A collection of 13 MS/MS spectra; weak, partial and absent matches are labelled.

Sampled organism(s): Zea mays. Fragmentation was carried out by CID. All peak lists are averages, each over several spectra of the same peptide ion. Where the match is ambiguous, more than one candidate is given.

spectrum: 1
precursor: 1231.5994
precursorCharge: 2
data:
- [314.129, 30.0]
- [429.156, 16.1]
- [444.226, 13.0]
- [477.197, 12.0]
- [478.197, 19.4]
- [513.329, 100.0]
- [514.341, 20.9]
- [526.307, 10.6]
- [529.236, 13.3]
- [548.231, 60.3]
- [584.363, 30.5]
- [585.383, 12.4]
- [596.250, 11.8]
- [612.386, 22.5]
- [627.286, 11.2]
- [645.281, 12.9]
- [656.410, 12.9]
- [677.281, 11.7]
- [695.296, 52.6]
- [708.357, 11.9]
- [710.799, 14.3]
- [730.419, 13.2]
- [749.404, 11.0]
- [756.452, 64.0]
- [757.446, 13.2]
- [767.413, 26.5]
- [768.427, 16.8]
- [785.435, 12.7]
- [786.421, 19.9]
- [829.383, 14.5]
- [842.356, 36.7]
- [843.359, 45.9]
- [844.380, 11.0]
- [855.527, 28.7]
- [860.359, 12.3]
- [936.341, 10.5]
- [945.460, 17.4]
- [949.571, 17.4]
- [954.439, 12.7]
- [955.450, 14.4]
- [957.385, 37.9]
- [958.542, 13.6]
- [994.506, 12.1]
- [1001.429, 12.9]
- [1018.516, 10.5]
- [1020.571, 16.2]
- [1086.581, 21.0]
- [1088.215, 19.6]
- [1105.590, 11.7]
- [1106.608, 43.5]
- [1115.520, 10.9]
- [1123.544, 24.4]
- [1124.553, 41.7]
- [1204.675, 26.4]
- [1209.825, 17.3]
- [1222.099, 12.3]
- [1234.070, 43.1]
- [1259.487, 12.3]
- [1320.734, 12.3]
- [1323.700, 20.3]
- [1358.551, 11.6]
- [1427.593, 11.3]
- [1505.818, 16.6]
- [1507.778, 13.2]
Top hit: TDPYAFFDWDVSYVTAAPLGVK
Confidence: 0.99
Mods: none
Peak annotations: 314.129 b3 | 477.197 b4 | 513.329 y5 | 514.341 y5 13C | 529.236 int(YAFF) | 548.231 b5 | 584.363 y6 | 596.250 int(FFDW) | 677.281 b6-H2O | 695.296 b6 | 756.452 y8 | 757.446 y8 13C | 842.356 b7 | 855.527 y9 | 957.385 b8 | 1105.590 y11 | 1123.544 y20++ | 1204.675 y12 | 1505.818 y14

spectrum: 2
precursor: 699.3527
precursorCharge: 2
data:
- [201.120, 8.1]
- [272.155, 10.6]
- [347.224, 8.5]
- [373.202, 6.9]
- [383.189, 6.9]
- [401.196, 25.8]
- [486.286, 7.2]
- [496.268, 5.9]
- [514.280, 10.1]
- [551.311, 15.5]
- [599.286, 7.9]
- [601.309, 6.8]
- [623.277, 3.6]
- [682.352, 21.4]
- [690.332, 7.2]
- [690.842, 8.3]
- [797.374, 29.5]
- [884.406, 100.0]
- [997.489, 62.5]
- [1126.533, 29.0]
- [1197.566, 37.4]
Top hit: SLAELSDMGFLSK
Confidence: 0.99
Mods: none
Peak annotations: 201.120 b2 | 272.155 b3 | 347.224 y3 | 373.202 a4 | 383.189 b4-H2O | 401.196 b4 | 486.286 a5 | 496.268 b5-H2O | 514.280 b5 | 551.311 y5 | 599.286 y11++ | 601.309 b6 | 682.352 y6 | 690.332 parent-H2O++ | 690.842 parent-H2O++ 13C | 797.374 y7 | 884.406 y8 | 997.489 y9 | 1126.533 y10 | 1197.566 y11

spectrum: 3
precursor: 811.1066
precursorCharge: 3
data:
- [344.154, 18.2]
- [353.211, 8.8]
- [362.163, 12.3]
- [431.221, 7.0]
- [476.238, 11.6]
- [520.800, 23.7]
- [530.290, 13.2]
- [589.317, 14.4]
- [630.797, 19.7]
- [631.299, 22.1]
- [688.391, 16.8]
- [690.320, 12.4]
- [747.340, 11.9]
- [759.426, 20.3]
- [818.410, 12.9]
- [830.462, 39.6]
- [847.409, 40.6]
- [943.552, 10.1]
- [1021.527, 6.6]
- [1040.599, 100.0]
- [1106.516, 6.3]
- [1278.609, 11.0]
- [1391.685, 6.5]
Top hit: PYGLVC(cam)GVPYTALPIAAVLSVDR
Confidence: 0.99
Mods: carbamidomethylation on C6
Peak annotations: 344.154 int(PYT-H2O) | 353.211 int(PIAA) | 362.163 int(PYT) | 431.221 b4 | 476.238 y4 | 520.800 y10++ | 530.290 b5 | 589.317 y5 | 688.391 y6 | 690.320 b6 | 747.340 b7 | 759.426 y7 | 830.462 y8 | 943.552 y9 | 1040.599 y10 | 1106.516 b10 | 1278.609 b12 | 1391.685 b13

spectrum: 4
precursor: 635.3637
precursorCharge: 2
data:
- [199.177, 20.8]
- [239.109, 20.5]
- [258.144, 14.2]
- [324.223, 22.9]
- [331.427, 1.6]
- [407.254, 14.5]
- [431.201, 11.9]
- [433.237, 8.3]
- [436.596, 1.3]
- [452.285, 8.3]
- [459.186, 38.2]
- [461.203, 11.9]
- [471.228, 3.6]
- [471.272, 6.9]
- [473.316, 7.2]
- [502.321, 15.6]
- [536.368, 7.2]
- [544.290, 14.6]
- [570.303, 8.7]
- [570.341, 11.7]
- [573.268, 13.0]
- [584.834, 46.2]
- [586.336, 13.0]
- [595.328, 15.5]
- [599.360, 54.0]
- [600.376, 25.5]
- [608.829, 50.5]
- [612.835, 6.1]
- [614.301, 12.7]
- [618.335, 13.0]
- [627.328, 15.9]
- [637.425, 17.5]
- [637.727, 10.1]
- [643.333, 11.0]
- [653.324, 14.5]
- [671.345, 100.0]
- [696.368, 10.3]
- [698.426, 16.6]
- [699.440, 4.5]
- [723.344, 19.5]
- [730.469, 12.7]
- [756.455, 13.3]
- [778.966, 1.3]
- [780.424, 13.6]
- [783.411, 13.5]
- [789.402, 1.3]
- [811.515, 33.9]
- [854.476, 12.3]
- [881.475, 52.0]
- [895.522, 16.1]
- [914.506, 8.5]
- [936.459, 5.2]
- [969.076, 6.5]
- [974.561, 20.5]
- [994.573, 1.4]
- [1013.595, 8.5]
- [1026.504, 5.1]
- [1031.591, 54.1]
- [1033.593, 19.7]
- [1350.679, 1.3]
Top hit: THGYLVPLIEK
Confidence: 0.99
Mods: none
Peak annotations: 239.109 b2 | 258.144 y2-H2O | 324.223 int(PLI) | 431.201 a4 | 433.237 int(GYLV) | 459.186 b4 | 471.228 int(HGYL) | 502.321 y4 | 584.834 y10++ | 599.360 y5 | 653.324 b6-H2O | 671.345 b6 | 698.426 y6 | 699.440 y6 13C | 811.515 y7 | 881.475 b8 | 974.561 y8 | 994.573 b9 | 1013.595 y9-H2O | 1031.591 y9

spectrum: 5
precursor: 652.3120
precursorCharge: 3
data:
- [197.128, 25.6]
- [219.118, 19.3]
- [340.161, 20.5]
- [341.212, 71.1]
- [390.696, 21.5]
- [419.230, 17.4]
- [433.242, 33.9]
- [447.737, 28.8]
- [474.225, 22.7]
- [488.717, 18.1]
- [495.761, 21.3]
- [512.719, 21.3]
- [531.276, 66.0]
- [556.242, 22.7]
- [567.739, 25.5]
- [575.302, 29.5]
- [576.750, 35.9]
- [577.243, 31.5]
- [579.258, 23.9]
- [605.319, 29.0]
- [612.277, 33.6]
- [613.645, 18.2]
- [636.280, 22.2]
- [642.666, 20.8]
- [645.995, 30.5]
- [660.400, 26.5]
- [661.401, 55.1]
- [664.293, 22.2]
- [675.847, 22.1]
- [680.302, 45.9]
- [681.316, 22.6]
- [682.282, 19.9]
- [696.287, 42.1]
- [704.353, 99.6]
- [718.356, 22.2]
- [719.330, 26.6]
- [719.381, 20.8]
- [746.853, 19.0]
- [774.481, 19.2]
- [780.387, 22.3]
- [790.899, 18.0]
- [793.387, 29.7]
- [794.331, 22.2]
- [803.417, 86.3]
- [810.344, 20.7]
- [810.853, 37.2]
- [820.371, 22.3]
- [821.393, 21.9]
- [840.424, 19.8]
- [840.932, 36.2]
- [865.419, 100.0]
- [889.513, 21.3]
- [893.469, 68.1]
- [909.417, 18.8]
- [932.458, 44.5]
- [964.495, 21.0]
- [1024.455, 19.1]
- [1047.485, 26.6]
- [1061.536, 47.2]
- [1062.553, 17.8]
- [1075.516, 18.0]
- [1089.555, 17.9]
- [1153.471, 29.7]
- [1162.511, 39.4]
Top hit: PVHMNTLDDEVESFPPK
Confidence: 0.99
Mods: none
Peak annotations: 197.128 b2 | 341.212 y3 | 567.739 b10-H2O++ | 575.302 y5 | 576.750 b10++ | 577.243 b10++ 13C | 579.258 b5 | 680.302 b6 | 681.316 b6 13C | 682.282 b12-NH3++ | 704.353 y6 | 793.387 b7 | 803.417 y7 | 932.458 y8 | 1047.485 y9 | 1162.511 y10

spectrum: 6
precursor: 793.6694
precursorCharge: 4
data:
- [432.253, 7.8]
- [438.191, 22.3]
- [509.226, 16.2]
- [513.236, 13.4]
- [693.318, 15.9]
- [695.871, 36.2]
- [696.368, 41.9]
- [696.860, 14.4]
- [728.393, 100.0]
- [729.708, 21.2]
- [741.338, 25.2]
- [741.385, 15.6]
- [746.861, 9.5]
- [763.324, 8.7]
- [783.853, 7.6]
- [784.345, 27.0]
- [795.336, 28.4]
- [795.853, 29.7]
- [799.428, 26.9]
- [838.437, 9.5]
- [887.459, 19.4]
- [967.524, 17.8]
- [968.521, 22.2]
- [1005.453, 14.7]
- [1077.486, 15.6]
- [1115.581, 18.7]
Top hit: QQQQPPPPRPPPPHQAPPAASPAAPGAATVGR
Confidence: 0.60
Peak annotations: 432.253 y4 | 513.236 b4 | 695.871 y16++ | 696.368 y16++ 13C | 696.860 y16++ 13C2 | 728.393 y8 | 799.428 y9 | 967.524 y11

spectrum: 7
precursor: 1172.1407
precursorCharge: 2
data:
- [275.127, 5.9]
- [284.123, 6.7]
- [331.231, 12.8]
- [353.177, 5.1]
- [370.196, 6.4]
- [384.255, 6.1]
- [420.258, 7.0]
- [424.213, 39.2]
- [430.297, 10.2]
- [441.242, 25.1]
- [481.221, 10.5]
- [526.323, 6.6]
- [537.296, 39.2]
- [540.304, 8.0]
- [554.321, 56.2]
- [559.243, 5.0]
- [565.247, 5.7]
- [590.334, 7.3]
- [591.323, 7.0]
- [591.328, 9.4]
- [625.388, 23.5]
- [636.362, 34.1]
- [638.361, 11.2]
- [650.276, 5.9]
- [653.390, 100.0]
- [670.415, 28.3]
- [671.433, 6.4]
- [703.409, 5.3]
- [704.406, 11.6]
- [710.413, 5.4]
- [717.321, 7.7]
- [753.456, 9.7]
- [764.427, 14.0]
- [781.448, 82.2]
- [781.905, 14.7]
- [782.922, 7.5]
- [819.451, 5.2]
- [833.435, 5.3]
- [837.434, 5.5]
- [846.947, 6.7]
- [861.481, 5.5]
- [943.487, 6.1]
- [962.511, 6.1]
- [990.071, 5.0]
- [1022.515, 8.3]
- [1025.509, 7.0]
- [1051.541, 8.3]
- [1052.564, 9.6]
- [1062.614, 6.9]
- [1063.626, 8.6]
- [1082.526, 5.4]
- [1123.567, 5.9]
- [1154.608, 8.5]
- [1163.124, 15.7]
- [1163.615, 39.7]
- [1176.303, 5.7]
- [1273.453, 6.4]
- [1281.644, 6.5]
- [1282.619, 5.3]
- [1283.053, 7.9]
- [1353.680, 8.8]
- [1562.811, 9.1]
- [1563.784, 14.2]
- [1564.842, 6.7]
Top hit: QLGAALVQPLAGTTGFDLC(cam)VALK
Confidence: 0.99
Mods: carbamidomethylation on C19
Peak annotations: 331.231 y3 | 353.177 b4-NH3 | 370.196 b4 | 424.213 b5-NH3 | 430.297 y4 | 441.242 b5 | 526.323 a6 | 537.296 b6-NH3 | 554.321 b6 | 590.334 y5 | 625.388 a7 | 636.362 b7-NH3 | 653.390 b7 | 703.409 y6 | 753.456 a8 | 764.427 b8-NH3 | 781.448 b8 | 781.905 y15++ | 837.434 y16-NH3++ | 861.481 b9-NH3 | 943.487 y18-NH3++ | 1022.515 y9 | 1051.541 y21++ | 1062.614 b11 | 1063.626 b11 13C | 1123.567 y10 | 1163.124 parent-H2O++ | 1163.615 parent-NH3++ | 1281.644 y12 | 1562.811 y15

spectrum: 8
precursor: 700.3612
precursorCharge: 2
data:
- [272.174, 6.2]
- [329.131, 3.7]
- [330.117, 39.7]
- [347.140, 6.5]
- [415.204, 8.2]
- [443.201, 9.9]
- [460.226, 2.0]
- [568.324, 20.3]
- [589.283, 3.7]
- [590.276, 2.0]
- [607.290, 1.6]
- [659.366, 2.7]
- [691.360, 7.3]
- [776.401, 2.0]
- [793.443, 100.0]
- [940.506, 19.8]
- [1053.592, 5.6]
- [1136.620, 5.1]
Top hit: QAM(ox)LFPQPAQPR
Confidence: 0.90
Mods: oxidation on M3
Peak annotations: 272.174 y2 | 329.131 b3-H2O | 330.117 b3-NH3 | 347.140 b3 | 443.201 b4-NH3 | 460.226 b4 | 568.324 y5 | 589.283 b5-H2O | 607.290 b5 | 691.360 parent-H2O++ | 793.443 y7 | 940.506 y8 | 1053.592 y9 | 1136.620 y10-CH4SO

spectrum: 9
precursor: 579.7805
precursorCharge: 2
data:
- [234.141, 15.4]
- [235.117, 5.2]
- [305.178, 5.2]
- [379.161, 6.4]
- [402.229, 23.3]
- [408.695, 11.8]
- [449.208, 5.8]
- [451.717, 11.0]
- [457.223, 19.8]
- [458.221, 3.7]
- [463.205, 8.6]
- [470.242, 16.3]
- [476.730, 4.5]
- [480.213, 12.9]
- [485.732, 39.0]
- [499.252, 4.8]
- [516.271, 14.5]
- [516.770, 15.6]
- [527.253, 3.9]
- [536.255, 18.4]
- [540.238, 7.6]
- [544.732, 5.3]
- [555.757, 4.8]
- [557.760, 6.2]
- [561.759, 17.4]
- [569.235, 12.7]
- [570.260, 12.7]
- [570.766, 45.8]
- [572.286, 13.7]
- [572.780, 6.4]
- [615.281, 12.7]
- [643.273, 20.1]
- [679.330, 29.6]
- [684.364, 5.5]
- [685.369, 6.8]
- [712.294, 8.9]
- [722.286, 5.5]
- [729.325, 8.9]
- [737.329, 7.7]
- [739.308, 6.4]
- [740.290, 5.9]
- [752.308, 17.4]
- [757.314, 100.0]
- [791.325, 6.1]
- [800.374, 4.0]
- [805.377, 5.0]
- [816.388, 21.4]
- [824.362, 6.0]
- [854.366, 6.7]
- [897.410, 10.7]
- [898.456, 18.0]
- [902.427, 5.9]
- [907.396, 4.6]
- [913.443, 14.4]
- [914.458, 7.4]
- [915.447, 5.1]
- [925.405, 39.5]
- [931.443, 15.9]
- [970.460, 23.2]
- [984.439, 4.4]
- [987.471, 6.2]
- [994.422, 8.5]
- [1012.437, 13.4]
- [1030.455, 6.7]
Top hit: STGPHYNPASK
Confidence: 0.99
Mods: none
Peak annotations: 234.141 y2 | 235.117 int(PH) | 305.178 y3 | 379.161 b7++ | 402.229 y4 | 408.695 y7++ | 457.223 y8++ | 463.205 b9++ | 476.730 y9-H2O++ | 480.213 b5 | 485.732 y9++ | 516.271 y5 | 527.253 y10-H2O++ | 536.255 y10++ | 570.766 parent-H2O++ | 615.281 a6 | 643.273 b6 | 679.330 y6 | 729.325 a7 | 739.308 b7-H2O | 740.290 b7-NH3 | 757.314 b7 | 816.388 y7 | 854.366 b8 | 897.410 a9 | 907.396 b9-H2O | 913.443 y8 | 914.458 y8 13C | 915.447 y8 13C2 | 925.405 b9 | 970.460 y9 | 984.439 a10 | 994.422 b10-H2O | 1012.437 b10

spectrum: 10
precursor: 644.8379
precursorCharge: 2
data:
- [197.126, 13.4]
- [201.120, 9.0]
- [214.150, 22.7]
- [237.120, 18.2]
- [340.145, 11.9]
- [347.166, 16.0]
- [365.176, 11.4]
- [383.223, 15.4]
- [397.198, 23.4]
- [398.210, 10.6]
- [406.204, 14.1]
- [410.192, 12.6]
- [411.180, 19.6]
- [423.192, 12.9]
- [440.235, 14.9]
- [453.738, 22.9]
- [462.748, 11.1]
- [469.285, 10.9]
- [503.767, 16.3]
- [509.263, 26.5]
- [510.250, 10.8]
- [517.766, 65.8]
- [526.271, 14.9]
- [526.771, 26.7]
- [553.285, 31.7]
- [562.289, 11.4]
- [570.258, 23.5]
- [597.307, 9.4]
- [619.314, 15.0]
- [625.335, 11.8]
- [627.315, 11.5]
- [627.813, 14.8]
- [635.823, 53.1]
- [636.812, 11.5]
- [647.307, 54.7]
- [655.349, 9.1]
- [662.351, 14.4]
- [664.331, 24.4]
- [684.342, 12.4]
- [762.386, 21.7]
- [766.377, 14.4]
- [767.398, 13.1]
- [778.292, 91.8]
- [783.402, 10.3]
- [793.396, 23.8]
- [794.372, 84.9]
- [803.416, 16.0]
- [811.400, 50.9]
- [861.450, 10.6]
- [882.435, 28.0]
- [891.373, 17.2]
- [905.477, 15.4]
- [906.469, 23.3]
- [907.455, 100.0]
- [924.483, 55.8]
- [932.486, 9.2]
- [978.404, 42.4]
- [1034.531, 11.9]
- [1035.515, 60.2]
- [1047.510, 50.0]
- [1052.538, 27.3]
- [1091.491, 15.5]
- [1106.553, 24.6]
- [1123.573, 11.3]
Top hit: QIDAVHFIQAF
Confidence: 0.99
Mods: none
Peak annotations: 214.150 a2 | 237.120 y2 | 340.145 b3-NH3 | 347.166 y3-H2O | 365.176 y3 | 397.198 b7-H2O++ | 398.210 int(HFI) | 406.204 b7++ | 410.192 b4-H2O | 411.180 b4-NH3 | 423.192 int(DAVH) | 453.738 b8-H2O++ | 462.748 b8++ | 509.263 b5-H2O | 510.250 b5-NH3 | 517.766 b9-H2O++ | 526.271 int(HFIQ) | 526.771 b9++ | 553.285 b10-H2O++ | 562.289 b10++ | 635.823 parent-H2O++ | 647.307 b6-NH3 | 664.331 b6 | 762.386 y6 | 783.402 a7 | 793.396 b7-H2O | 794.372 b7-NH3 | 811.400 b7 | 861.450 y7 | 906.469 b8-H2O | 907.455 b8-NH3 | 924.483 b8 | 932.486 y8 | 1034.531 b9-H2O | 1035.515 b9-NH3 | 1047.510 y9 | 1052.538 b9 | 1106.553 b10-NH3 | 1123.573 b10

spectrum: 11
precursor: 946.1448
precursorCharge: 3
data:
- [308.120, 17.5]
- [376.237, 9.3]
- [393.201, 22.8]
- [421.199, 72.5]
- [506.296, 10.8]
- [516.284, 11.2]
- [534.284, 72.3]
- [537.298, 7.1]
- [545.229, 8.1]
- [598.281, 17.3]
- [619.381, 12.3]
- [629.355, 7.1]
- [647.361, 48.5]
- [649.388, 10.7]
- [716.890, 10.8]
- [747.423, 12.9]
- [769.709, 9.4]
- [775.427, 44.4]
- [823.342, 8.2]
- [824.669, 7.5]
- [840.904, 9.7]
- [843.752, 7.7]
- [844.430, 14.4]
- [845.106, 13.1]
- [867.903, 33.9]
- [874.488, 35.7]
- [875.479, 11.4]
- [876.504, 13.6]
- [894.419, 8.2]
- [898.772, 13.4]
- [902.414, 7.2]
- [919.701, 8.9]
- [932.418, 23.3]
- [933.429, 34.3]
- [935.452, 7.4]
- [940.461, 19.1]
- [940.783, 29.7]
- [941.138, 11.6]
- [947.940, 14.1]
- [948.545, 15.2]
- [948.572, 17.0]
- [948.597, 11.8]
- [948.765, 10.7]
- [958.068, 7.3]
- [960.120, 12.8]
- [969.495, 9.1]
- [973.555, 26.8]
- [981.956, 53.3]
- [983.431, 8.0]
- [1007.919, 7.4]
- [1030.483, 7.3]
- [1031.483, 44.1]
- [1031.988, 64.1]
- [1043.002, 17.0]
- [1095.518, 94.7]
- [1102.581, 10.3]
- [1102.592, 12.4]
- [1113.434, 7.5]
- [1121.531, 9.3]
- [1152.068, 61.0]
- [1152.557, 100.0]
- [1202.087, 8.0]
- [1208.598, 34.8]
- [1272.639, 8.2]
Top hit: SGYILLQVVEGNRPDFFLC(cam)NTHTR
Confidence: 0.90
Mods: carbamidomethylation on C19
Peak annotations: 308.120 b3 | 393.201 a4 | 421.199 b4 | 506.296 a5 | 516.284 b5-H2O | 534.284 b5 | 598.281 y9++ | 619.381 a6 | 629.355 b6-H2O | 647.361 b6 | 747.423 a7 | 775.427 b7 | 843.752 y21+++ | 867.903 y14++ | 874.488 b8 | 875.479 b8 13C | 932.418 y15++ | 940.461 parent-NH3+++ | 940.783 parent-NH3+++ 13C | 973.555 b9 | 981.956 y16++ | 1030.483 y8-H2O | 1031.483 y17++ | 1031.988 y17++ 13C | 1095.518 y18++ | 1102.592 b10 | 1152.068 y19++ | 1152.557 y19++ 13C | 1208.598 y20++

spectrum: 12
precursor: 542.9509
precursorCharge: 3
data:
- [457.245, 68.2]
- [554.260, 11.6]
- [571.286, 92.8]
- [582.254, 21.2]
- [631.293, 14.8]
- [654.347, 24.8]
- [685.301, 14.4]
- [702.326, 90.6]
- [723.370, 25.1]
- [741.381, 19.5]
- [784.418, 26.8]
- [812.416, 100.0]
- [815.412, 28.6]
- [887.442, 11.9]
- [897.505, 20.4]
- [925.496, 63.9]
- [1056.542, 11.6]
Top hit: RPITADSALMNPNAR
Confidence: 0.90
Mods: none
Peak annotations: 457.245 y4 | 554.260 y5-NH3 | 571.286 y5 | 654.347 b6 | 685.301 y6-NH3 | 702.326 y6 | 723.370 b7-H2O | 741.381 b7 | 784.418 a8 | 812.416 b8 | 815.412 y7 | 897.505 a9 | 925.496 b9 | 1056.542 b10

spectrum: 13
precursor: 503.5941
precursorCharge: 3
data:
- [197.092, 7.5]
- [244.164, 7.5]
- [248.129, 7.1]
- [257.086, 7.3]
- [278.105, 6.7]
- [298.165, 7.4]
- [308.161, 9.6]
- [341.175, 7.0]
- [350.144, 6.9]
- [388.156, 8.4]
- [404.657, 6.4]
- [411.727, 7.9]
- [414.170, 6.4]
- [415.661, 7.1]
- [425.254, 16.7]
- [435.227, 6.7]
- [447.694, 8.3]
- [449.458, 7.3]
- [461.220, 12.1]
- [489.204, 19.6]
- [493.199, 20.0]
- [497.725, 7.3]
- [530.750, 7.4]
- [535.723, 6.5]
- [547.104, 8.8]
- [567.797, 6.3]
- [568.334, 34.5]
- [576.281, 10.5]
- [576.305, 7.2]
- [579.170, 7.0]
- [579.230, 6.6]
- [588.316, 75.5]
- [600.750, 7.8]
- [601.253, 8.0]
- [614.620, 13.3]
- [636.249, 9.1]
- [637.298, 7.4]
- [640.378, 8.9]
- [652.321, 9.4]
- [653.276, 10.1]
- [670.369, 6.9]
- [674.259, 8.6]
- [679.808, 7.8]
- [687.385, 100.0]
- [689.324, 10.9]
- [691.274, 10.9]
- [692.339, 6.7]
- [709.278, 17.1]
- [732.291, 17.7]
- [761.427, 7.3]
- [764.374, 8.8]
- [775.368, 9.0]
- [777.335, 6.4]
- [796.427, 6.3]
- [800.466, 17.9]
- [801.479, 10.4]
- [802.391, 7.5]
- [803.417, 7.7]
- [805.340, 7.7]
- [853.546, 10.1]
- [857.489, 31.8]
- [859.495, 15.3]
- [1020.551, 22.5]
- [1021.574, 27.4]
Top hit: TC(cam)LNYGIVYLHR
Confidence: 0.99
Mods: carbamidomethylation on C2
Peak annotations: 278.105 int(NY) | 388.156 int(C(cam)LN) | 425.254 y3 | 489.204 b4 | 567.797 y9++ | 588.316 y4 | 670.369 y5-NH3 | 687.385 y5 | 691.274 b6-H2O | 709.278 b6 | 800.466 y6 | 801.479 y6 13C | 805.340 b7-NH3 | 857.489 y7 | 1020.551 y8